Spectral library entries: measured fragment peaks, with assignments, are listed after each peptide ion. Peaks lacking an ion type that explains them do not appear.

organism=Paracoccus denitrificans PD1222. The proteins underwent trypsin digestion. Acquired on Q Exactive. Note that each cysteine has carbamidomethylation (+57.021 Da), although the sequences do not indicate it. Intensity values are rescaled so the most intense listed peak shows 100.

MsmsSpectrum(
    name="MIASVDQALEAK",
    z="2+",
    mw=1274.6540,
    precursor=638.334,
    peakList={104.053: (17, "imm M"), 129.103: (2, "y1-H2O"), 130.087: (1, "y1-NH3"), 131.082: (1, "int(AS-CO)"), 147.113: (3, "y1"), 157.134: (2, "int(IA-CO)"), 159.077: (3, "int(AS)"), 185.128: (2, "int(IA)"), 217.137: (100, "a2"), 244.093: (2, "int(DQ)"), 245.132: (28, "b2"), 315.130: (3, "int(DQA)"), 316.169: (6, "b3"), 329.182: (4, "y3-H2O"), 347.192: (4, "y3"), 385.190: (3, "b4-H2O"), 403.201: (1, "b4"), 428.212: (2, "int(DQAL)"), 460.277: (4, "y4"), 531.316: (4, "y5"), 642.349: (2, "y6-NH3"), 659.372: (4, "y6"), 774.399: (12, "y7"), 873.469: (5, "y8"), 960.500: (12, "y9"), 1013.527: (3, "y10-H2O"), 1031.538: (32, "y10"), 1144.620: (2, "y11")}
)
Probability correct: 0.99

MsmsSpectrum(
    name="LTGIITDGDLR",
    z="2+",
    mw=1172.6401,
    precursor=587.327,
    peakList={86.097: (100, "imm L/I"), 143.118: (17, "int(GI-CO)"), 158.092: (3, "y1-NH3"), 159.077: (3, "int(TG)"), 171.113: (5, "int(GI)"), 175.119: (12, "y1"), 187.144: (35, "a2"), 197.129: (10, "b2-H2O"), 199.181: (3, "int(II-CO)"), 215.139: (31, "b2"), 227.176: (3, "int(II)"), 244.166: (10, "a3"), 254.150: (46, "b3-H2O"), 271.177: (3, "y2-NH3"), 272.161: (26, "b3"), 284.197: (1, "int(GII)"), 288.203: (57, "y2"), 357.250: (26, "a4"), 367.234: (3, "b4-H2O"), 385.246: (10, "b4"), 460.252: (19, "y4"), 575.279: (11, "y5"), 676.326: (49, "y6"), 789.411: (57, "y7"), 902.496: (5, "y8"), 959.516: (36, "y9"), 1060.564: (8, "y10")}
)
Probability correct: 0.99

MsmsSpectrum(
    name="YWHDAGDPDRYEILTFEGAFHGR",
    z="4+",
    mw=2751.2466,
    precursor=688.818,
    peakList={215.140: (9, "int(LT)"), 221.129: (14, "int(TF-CO)"), 232.141: (21, "y2"), 249.124: (12, "int(TF)"), 253.093: (24, "int(HD)"), 258.638: (11, "y4(2+)"), 277.117: (9, "int(FE)"), 322.155: (20, "a2"), 322.668: (25, "y6(2+)"), 350.150: (10, "b2"), 369.200: (31, "y3"), 378.183: (14, "y7-H2O(2+)"), 387.192: (11, "y7(2+)"), 460.722: (14, "y8(2+)"), 487.210: (21, "b3"), 511.248: (10, "y9(2+)"), 516.269: (36, "y4"), 587.307: (16, "y5"), 602.231: (10, "b4"), 636.650: (14, "y16(3+)"), 644.327: (100, "y6"), 661.298: (10, "int(PDRYE)"), 673.283: (8, "b5"), 753.307: (36, "b12(2+)"), 755.363: (10, "y7-H2O"), 773.369: (59, "y7"), 801.712: (13, "y21(3+)"), 809.851: (36, "b13(2+)"), 845.321: (29, "b7"), 866.393: (16, "b14(2+)"), 907.910: (20, "b15-H2O(2+)"), 916.918: (14, "b15(2+)"), 920.438: (30, "y8"), 954.481: (11, "y16(2+)"), 1021.490: (24, "y9"), 1133.535: (7, "y20(2+)")}
)
Probability correct: 0.99

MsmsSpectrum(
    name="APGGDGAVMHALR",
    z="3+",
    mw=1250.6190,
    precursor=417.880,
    peakList={104.054: (38, "imm M"), 110.072: (45, "imm H"), 141.102: (50, "a2"), 158.092: (15, "y1-NH3"), 169.097: (24, "b2"), 175.119: (100, "y1"), 230.077: (14, "int(GGD)"), 248.653: (30, "y4(2+)"), 288.203: (31, "y2"), 314.173: (15, "y5(2+)"), 327.130: (17, "int(PGGD)"), 359.240: (35, "y3"), 394.202: (28, "y12(3+)"), 427.738: (13, "y8(2+)"), 455.187: (16, "b6"), 496.300: (60, "y4"), 542.272: (30, "y11(2+)"), 627.339: (56, "y5"), 726.411: (25, "y6")}
)
Probability correct: 0.99

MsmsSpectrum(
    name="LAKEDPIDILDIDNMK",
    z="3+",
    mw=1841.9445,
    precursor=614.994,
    peakList={129.103: (38, "y1-H2O"), 130.087: (18, "y1-NH3"), 147.113: (30, "y1"), 157.134: (34, "a2"), 183.150: (16, "int(PI-CO)"), 185.129: (28, "b2"), 200.140: (18, "int(AK)"), 201.124: (42, "int(ID-CO)"), 211.144: (6, "int(PI)"), 229.119: (28, "int(ID)"), 240.134: (5, "int(KE-H2O)"), 258.146: (5, "int(KE)"), 278.154: (14, "y2"), 326.172: (13, "int(DPI)"), 343.162: (5, "int(IDN)"), 373.175: (6, "int(KED)"), 375.168: (5, "y3-NH3"), 392.196: (24, "y3"), 441.733: (23, "b8(2+)"), 458.189: (6, "int(DIDN)"), 507.223: (27, "y4"), 539.281: (8, "b5-H2O"), 557.297: (29, "b5"), 620.307: (38, "y5"), 654.345: (33, "b6"), 735.335: (100, "y6"), 848.416: (59, "y7"), 882.459: (79, "b8"), 961.499: (12, "y8"), 995.545: (18, "b9"), 1076.527: (24, "y9")}
)
Probability correct: 0.90